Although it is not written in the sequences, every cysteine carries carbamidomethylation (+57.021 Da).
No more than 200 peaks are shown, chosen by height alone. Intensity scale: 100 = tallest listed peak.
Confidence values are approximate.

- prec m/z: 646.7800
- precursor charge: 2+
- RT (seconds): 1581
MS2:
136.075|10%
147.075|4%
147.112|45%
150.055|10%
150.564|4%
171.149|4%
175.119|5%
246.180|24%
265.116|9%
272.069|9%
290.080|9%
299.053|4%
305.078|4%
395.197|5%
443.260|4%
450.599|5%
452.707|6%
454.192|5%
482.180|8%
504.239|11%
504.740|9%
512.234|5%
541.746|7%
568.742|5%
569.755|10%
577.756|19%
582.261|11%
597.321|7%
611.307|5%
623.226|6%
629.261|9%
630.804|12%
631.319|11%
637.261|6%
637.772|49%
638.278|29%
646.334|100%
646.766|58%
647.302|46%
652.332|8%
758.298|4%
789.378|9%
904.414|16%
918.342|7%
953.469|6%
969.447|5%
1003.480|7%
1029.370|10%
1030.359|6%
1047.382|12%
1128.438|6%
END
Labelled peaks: 637.772: precursor-H2O^2 | 147.112: y(1) | 638.278: precursor-H2O^2 M+1 | 246.180: y(2) | 904.414: y(7) | 1047.382: b(8) | 582.261: y(9)^2 | 136.075: imm Y | 1029.370: b(8)-H2O | 290.080: b(2) | 272.069: b(2)-H2O | 652.332: y(5) | 1003.480: y(8) | 918.342: b(7) | 1128.438: b(9)-H2O | 1030.359: b(8)-NH3 | 452.707: y(7)^2 | 623.226: b(5)-H2O | 395.197: y(6)^2
Match: ECVDHYNEVK
Conf.: 99%
Modifications: only the fixed ones; Calculated monoisotopic mass: 1291.5503 Da; Bonds covered: 8 of 9; Residues the ladder does not order: Y6-N7

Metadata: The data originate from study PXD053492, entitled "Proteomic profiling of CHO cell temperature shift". The origin of the sample is Cricetulus griseus. Sample details: strain: CHO-K1 (monoclonal antibody producing); material: cells; medium: SFM-II; treatment: temperature shift to 31 °C. The proteins underwent trypsin digestion. The fragmentation method was HCD, and the measurements were made on Orbitrap Eclipse.